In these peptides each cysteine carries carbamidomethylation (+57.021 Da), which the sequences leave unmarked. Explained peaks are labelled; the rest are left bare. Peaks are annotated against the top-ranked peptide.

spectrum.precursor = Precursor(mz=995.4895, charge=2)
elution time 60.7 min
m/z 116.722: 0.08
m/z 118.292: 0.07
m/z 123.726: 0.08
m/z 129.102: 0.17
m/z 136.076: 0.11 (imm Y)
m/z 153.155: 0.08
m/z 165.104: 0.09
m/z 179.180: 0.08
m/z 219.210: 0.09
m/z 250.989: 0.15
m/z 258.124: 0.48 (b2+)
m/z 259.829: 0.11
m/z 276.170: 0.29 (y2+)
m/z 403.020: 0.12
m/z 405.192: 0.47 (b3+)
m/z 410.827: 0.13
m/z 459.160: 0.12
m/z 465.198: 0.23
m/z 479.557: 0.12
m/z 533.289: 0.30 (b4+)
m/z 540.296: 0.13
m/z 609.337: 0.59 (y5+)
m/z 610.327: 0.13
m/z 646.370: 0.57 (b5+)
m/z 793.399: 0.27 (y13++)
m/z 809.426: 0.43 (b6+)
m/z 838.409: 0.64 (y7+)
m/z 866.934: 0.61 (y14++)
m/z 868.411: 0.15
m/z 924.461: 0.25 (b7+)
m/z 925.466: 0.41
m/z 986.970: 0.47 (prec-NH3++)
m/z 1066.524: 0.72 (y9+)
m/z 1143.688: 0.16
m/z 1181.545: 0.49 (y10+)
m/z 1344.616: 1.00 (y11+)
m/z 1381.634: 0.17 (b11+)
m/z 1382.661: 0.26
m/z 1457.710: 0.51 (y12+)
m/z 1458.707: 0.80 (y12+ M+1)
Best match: WAFKLYDLDNDGYITR
Posterior probability: 0.99
Formula: C93H132N22O27 | Precursor mass error: +0.6 ppm | Matched intensity: 76% | Bonds covered: 9 of 15 | Protein match: Neuronal calcium sensor 1 (NCS1, P62166) | Protein positions: 103-118 | Observed mass: 1988.964 Da | Stretches of unproven order: W1-A2, L8-D9, N10-D11, G12-I14, T15-R16

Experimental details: Organism of origin: Homo sapiens. The digestion used trypsin. Peptides were fragmented with HCD.